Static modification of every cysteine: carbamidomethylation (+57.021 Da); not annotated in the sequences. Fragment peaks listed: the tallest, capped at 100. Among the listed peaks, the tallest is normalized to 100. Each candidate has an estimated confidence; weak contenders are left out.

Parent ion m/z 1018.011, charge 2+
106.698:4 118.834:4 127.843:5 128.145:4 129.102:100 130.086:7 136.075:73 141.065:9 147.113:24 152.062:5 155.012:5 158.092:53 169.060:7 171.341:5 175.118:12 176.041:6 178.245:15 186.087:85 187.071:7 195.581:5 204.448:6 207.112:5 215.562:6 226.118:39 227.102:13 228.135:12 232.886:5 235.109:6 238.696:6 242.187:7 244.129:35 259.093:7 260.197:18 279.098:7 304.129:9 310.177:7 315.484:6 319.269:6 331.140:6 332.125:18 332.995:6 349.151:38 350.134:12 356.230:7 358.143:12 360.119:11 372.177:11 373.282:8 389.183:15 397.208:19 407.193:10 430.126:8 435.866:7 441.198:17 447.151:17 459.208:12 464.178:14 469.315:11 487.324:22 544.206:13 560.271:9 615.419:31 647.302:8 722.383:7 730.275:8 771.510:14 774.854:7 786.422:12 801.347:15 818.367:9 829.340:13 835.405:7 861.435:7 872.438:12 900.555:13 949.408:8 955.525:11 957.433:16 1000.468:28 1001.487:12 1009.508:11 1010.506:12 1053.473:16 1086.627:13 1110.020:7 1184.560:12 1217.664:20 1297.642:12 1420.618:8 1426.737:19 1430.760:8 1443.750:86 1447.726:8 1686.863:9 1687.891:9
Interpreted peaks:
* 129.102 = y1-H2O
* 130.086 = y1-NH3
* 136.075 = Imm-Y
* 147.113 = y1
* 158.092 = a2
* 169.060 = b2-NH3
* 186.087 = b2
* 187.071 = internal GE
* 207.112 = internal AY-CO
* 227.102 = internal PE
* 228.135 = internal NL
* 235.109 = internal AY
* 242.187 = y2-H2O
* 244.129 = internal DK
* 259.093 = internal EE
* 260.197 = y2
* 279.098 = internal YD
* 331.140 = b3-H2O
* 332.125 = b3-NH3
* 349.151 = b3
* 350.134 = internal AYD
* 356.230 = internal KNL
* 358.143 = internal PEM
* 373.282 = y3
* 407.193 = internal YDK
* 447.151 = b4-NH3
* 464.178 = b4
* 469.315 = y4-H2O
* 487.324 = y4
* 544.206 = internal PEMGE
* 615.419 = y5
* 722.383 = y13^2
* 771.510 = y7
* 774.854 = b14^2
* 786.422 = y14^2
* 801.347 = b7-NH3
* 818.367 = b7
* 900.555 = y8
* 949.408 = b8
* 1009.508 = precursor-NH3^2
* 1217.664 = y11
* 1420.618 = b13
* 1426.737 = y13-NH3
* 1443.750 = y13
* 1686.863 = y15
What it could be:
#1 NAYDKPEMGEEGVKNLLK (prob. 99%)
PTMs: none; Formula: C88H143N23O30S; Theoretical neutral mass: 2034.0092 Da; Bonds covered: 13 of 17; Precursor neutral mass: 2034.007 Da; Residues the ladder does not order: N1-A2, P6-E7, G9-E10, G12-V13

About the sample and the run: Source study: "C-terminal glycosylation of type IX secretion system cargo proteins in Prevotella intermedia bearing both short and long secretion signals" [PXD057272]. Biological source: Prevotella intermedia ATCC 25611 = DSM 20706. Conditions of this sample: strain: ATCC 25611; medium: brain-heart infusion and tryptic soy broth with hemin, vitamin K and cysteine; time: 24 h growth. Peptides were produced with trypsin as the protease. Acquired on Orbitrap Fusion Lumos.